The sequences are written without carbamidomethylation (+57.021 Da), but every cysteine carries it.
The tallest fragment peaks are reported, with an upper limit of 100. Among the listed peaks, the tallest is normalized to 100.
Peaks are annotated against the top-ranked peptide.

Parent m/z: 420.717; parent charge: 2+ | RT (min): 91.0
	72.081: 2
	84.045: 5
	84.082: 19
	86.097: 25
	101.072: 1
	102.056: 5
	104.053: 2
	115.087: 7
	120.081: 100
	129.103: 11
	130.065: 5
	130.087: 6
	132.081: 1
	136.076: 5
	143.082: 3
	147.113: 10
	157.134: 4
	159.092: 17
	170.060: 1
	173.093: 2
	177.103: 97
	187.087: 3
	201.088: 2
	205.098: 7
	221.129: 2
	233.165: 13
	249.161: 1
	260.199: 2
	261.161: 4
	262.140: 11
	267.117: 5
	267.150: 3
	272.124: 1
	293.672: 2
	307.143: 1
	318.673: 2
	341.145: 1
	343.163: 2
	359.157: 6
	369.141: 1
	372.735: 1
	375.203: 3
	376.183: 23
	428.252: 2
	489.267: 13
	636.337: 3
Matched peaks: 120.081 (F immonium), 177.103 (a_2), 86.097 (L/I immonium), 376.183 (y_3), 84.082 (K-NH3 immonium), 233.165 (int(FI-CO)), 489.267 (y_4), 129.103 (y_1-H2O), 262.140 (y_2), 147.113 (y_1), 205.098 (b_2), 130.087 (y_1-NH3), 359.157 (y_3-NH3), 261.161 (int(FI)), 636.337 (y_5), 187.087 (b_2-H2O), 375.203 (int(FIN)), 318.673 (y_5++), 343.163 (int(IND))
Candidate: GFFINDK (99%)
Modified residues: none | Elemental formula: C40H57N9O11 | Monoisotopic mass: 839.4178 Da | Bonds covered: 5 of 6 | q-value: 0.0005 | Taxon: Helicobacter pylori | Observed mass: 839.419 Da | Order not shown by the fragments: G1-F2

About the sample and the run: Conditions of this sample: organism: Helicobacter pylori. Enzymatic digestion was performed using trypsin.